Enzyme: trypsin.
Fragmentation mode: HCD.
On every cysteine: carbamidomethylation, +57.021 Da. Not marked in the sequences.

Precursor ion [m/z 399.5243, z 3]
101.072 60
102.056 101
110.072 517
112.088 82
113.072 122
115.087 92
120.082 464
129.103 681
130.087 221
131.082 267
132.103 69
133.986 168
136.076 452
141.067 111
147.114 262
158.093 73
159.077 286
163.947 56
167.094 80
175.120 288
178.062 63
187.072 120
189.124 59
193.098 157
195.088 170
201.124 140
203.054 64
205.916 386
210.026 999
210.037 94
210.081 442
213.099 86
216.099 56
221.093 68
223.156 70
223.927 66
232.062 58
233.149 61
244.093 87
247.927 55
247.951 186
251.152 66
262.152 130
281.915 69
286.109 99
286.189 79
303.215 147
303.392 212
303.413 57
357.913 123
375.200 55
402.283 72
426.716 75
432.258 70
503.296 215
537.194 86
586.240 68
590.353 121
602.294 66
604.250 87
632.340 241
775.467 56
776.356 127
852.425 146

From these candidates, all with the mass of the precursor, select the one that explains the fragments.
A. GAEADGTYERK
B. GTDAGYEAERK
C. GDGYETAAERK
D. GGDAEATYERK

B: GTDAGYEAERK. Counting the matched b and y ions gives 3 for A, 8 for B, 4 for C and 3 for D.

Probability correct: 0.99
Annotation: 102.056 imm E, 112.088 imm R-NH3, 129.103 y1-H2O, 130.087 y1-NH3, 131.082 a2, 136.076 imm Y, 141.067 b2-H2O, 147.114 y1, 159.077 b2, 244.093 internal DAG, 286.189 y2-NH3, 303.215 y2, 426.716 y7++, 432.258 y3, 503.296 y4, 632.340 y5, 852.425 y7